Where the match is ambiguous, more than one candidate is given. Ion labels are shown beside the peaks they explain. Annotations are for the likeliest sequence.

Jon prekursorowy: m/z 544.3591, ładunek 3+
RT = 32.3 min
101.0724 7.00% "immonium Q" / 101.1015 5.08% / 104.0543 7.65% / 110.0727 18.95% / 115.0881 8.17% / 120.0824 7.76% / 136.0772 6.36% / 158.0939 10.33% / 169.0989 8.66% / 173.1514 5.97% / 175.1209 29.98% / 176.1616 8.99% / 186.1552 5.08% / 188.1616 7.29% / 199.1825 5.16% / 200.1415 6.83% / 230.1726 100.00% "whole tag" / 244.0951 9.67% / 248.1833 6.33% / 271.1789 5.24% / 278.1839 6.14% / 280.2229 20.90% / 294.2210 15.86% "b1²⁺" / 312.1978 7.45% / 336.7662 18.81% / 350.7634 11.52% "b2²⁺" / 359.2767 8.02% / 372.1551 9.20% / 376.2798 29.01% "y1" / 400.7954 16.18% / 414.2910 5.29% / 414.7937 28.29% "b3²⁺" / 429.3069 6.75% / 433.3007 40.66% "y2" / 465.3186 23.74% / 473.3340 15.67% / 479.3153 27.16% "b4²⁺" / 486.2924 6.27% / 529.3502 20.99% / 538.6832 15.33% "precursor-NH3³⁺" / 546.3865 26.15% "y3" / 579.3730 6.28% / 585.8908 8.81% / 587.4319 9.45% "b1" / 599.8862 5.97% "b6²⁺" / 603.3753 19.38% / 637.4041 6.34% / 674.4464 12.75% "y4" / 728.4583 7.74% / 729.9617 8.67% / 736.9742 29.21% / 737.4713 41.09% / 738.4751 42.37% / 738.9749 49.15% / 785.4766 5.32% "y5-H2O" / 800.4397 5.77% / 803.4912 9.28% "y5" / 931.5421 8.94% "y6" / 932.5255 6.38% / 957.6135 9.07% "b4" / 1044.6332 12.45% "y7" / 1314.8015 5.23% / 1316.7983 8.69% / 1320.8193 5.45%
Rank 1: [TMT6plex]-K[TMT6plex]LQEQLGK[TMT6plex]
Probability correct: 99%
Chemical formula: C65[13C]12H134N15[15N]3O19 | Theoretical neutral mass: 1630.0386 Da | Precursor error: +10.3 ppm | Bonds covered: 7 of 7 | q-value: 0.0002 | Source protein: Ribosome-binding protein 1 (Rrbp1, Q99PL5) | Precursor neutral mass: 1630.055 Da | Stretches of unproven order: none

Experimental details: Topical application of a cactus (Notocactus ottonis) cell extract, minoxidil (positive control) or vehicle was tested for hair growth in mice. Back skin was sampled at 1, 2 and 3 weeks for TMT-based proteomics. Sample conditions: organism: Mus musculus; material: skin; treatment: vehicle (propylene glycol, ethanol, water); time: 1 week; fraction: 4. The enzyme used for digestion was trypsin. The instrument in this experiment was Q Exactive; ions were fragmented by HCD.